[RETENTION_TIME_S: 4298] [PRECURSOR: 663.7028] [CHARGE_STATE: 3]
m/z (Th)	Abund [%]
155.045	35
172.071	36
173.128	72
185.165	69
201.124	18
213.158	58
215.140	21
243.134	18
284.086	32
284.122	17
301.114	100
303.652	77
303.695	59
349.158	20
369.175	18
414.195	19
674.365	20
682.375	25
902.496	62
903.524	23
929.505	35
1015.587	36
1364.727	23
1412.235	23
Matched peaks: y8 at 902.496, y9 at 1015.587, y12^2+ at 682.375, b2 at 172.071, b3 at 301.114, b4 at 414.195, y2-17 at 201.124, b2-17 at 155.045, b3-17 at 284.086, int PNH at 349.158
Proposed sequence: GNEIVLPNHLGTLLYHAK, probability 0.90
Elemental formula: C91H145N25O25; Calculated monoisotopic mass: 1988.0843 Da; Bond coverage: 6 of 17; Protein: CRISPR-associated endonuclease Cas9 (cas9, Q8DTE3); Position in protein: 1205-1222; Organism: Streptococcus mutans; Order not shown by the fragments: G1-N2, V5-L6, P7-H9, G11-K18

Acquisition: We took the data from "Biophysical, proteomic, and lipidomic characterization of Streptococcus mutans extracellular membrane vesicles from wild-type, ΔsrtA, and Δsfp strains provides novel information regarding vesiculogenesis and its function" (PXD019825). Organism of origin: Streptococcus mutans serotype C. Conditions of this sample: material: cytoplasmic membrane; medium: Terleckyj defined medium; genotype: wild type. The enzyme used for digestion was trypsin. The mass spectrometer was Q Exactive HF.